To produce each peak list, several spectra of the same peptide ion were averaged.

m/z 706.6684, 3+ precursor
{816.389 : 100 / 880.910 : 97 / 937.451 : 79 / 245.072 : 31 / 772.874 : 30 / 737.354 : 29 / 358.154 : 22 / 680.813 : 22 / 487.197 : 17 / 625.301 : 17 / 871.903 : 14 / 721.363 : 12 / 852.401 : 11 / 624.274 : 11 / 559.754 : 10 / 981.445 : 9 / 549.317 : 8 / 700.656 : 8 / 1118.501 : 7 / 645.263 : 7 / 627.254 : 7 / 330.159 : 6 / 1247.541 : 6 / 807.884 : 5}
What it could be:
1. DELESALIEHEMGDTSTIK | 99%
Modifications: none; Molecular formula: C88H144N22O36S; Backbone bonds with an ion: 12 of 18; Order taken from the database: D1-E2, G13-D14, T15-K19
Peak labels:
{816.389 : 100 [y15++] / 880.910 : 97 [y16++] / 937.451 : 79 [y17++] / 245.072 : 31 [b2] / 772.874 : 30 [y14++] / 737.354 : 29 [y13++] / 358.154 : 22 [b3] / 680.813 : 22 [y12++] / 487.197 : 17 [b4] / 625.301 : 17 [y17+++] / 871.903 : 14 [y16-H2O++] / 721.363 : 12 [y7] / 852.401 : 11 [y8] / 624.274 : 11 [y11++] / 559.754 : 10 [y10++] / 981.445 : 9 [y9] / 549.317 : 8 [y5] / 700.656 : 8 [prec-H2O+++] / 1118.501 : 7 [y10] / 645.263 : 7 [b6] / 627.254 : 7 [b6-H2O] / 330.159 : 6 [a3] / 1247.541 : 6 [y11] / 807.884 : 5 [y15-NH3++]}

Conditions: The biological source of the sample is Zea mays. How were the ions fragmented? By CID.